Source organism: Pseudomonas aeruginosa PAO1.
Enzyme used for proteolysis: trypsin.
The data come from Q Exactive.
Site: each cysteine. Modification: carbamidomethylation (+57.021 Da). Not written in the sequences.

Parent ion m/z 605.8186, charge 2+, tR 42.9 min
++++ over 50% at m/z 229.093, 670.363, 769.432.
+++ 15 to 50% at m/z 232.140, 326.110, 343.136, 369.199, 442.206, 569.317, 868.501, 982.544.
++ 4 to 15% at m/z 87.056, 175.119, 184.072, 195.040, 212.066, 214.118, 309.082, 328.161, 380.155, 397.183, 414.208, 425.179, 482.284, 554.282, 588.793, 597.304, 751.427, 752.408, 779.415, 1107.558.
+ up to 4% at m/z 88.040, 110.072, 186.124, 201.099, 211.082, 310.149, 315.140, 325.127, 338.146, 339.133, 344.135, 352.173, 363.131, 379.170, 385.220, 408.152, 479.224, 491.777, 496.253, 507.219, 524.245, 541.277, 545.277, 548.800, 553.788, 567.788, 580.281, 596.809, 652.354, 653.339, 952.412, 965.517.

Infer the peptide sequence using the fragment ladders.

With m/z 605.8186 and charge 2+, the precursor has a neutral mass of 1209.623 Da.

Starting from water plus a proton (19.018), the y series reads from the C-terminus:
y1 175.119: +156.101 = R
y2 232.140: +57.021 = G
y3 369.199: +137.059 = H
y4 482.284: +113.085 = L/I
y5 569.317: +87.033 = S
y6 670.363: +101.046 = T
y7 769.432: +99.069 = V
y8 868.501: +99.069 = V
y9 982.544: +114.043 = N
End of the y ladder to MH+: 228.09 = a gap (could be M + P, or N + N, in either order)

The b series is read from the N-terminus and starts from a proton (1.007):
b2 229.093: +228.086 = a gap (could be M + P, or N + N, in either order)
b3 343.136: +114.043 = N
b4 442.206: +99.070 = V
b5 541.277: +99.071 = V

The steps fix [gap 228.086]NVVTSLHGR, where a mass stands for residues that they leave open. I and L are not distinguished.

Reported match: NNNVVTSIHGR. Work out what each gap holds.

Gap 228.086 -> NN (228.086)
Whole peptide: calculated 1209.621 Da, measured 1209.623.

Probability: 99%
Annotation:
m/z 87.056: a1
m/z 110.072: immonium H
m/z 175.119: y1
m/z 186.124: int. NV-CO
m/z 201.099: a2
m/z 211.082: b2-H2O
m/z 212.066: b2-NH3
m/z 214.118: int. NV
m/z 229.093: b2
m/z 232.140: y2
m/z 315.140: a3
m/z 325.127: b3-H2O
m/z 326.110: b3-NH3
m/z 328.161: int. NNV
m/z 343.136: b3
m/z 352.173: y3-NH3
m/z 369.199: y3
m/z 385.220: y7++
m/z 414.208: a4
m/z 425.179: b4-NH3
m/z 442.206: b4
m/z 482.284: y4
m/z 491.777: y9++
m/z 524.245: b5-NH3
m/z 541.277: b5
m/z 548.800: y10++
m/z 569.317: y5
m/z 596.809: precursor-H2O++
m/z 597.304: precursor-NH3++
m/z 652.354: y6-H2O
m/z 653.339: y6-NH3
m/z 670.363: y6
m/z 751.427: y7-H2O
m/z 752.408: y7-NH3
m/z 769.432: y7
m/z 868.501: y8
m/z 965.517: y9-NH3
m/z 982.544: y9